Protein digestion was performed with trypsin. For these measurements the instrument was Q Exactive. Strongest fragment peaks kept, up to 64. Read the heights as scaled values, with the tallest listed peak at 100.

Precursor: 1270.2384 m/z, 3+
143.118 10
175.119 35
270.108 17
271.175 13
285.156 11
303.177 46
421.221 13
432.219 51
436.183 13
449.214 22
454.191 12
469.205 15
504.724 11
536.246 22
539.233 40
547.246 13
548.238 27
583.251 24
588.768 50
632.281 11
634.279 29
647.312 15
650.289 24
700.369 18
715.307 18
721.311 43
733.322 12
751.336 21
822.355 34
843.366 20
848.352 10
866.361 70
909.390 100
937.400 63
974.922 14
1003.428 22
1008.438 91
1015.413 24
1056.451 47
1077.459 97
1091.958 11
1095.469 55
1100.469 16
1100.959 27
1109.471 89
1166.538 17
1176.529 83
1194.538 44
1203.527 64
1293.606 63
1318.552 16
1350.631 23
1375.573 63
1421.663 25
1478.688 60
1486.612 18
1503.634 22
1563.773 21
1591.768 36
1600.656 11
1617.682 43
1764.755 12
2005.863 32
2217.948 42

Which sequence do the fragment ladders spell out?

Precursor neutral mass is 3807.693 Da (m/z 1270.2384, charge state 3+).

Reading the y ions from the C-terminus, with water plus a proton (19.018) as the start:
y1 175.119: +156.101 = R
y2 303.177: +128.058 = Q
y3 432.219: +129.042 = E
y4 547.246: +115.027 = D
y5 634.279: +87.033 = S
y6 721.311: +87.032 = S
y7 822.355: +101.044 = T
y8 909.390: +87.035 = S
y9 1056.451: +147.061 = F
y10 1203.527: +147.076 = F
y11 1318.552: +115.025 = D
y12 1375.573: +57.021 = G
y13 1503.634: +128.061 = Q
y14 1617.682: +114.048 = N
y15 1764.755: +147.073 = F
y? 2005.863: +241.108 = a stretch that the mass alone does not identify
y? 2217.948: +212.085 = a mass that would fit D + P
Step from the final y ion to the whole peptide (MH+): 1590.75 = a stretch that the mass alone does not identify

The b series goes from the N-terminus, and its starting value is a proton (1.007):
b? 449.214: +448.207 = a stretch that the mass alone does not identify
b? 536.246: +87.032 = S
b? 650.289: +114.043 = N
b? 751.336: +101.047 = T
b? 866.361: +115.025 = D
b? 937.400: +71.039 = A
b? 1008.438: +71.038 = A
b? 1095.469: +87.031 = S
b? 1194.538: +99.069 = V
b? 1293.606: +99.068 = V
b? 1350.631: +57.025 = G
b? 1421.663: +71.032 = A
b? 1478.688: +57.025 = G
b? 1591.768: +113.080 = L/I

These singly charged ions give only part of the sequence: [448.207]SNTDAASVVGAGL[212.085][241.108]FNQGDFFSTSSDEQR. I and L are not distinguished.

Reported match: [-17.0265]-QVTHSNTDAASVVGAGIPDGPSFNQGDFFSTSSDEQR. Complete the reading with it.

- [-17.0265]-QVTH: calculated 448.207, observed 448.207
- PD: calculated 212.080, observed 212.085
- GPS: calculated 241.106, observed 241.108
Its calculated mass is 3807.688 Da, and the precursor gives 3807.693.

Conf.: 99%
Assignments:
y1	175.119
int(PDG)	270.108
int(VGAG)	285.156
y2	303.177
a4	421.221
y3	432.219
b4	449.214
int(PDGPS)	454.191
b9(2+)	469.205
b10(2+)	504.724
b5	536.246
b11-H2O(2+)	539.233
y4	547.246
b11(2+)	548.238
b12-H2O(2+)	588.768
b6-H2O	632.281
y5	634.279
b13(2+)	647.312
b6	650.289
y6	721.311
b7-H2O	733.322
b7	751.336
y7	822.355
b8-H2O	848.352
b8	866.361
y8	909.390
b9	937.400
y17(2+)	974.922
y18(2+)	1003.428
b10	1008.438
y9	1056.451
b11-H2O	1077.459
b11	1095.469
y20-H2O(2+)	1100.469
y20-NH3(2+)	1100.959
y20(2+)	1109.471
a12	1166.538
b12-H2O	1176.529
b12	1194.538
y10	1203.527
b13	1293.606
y11	1318.552
b14	1350.631
y12	1375.573
b15	1421.663
b16	1478.688
y13-NH3	1486.612
y13	1503.634
a17	1563.773
b17	1591.768
y14-NH3	1600.656
y14	1617.682
y15	1764.755
y18	2005.863
y20	2217.948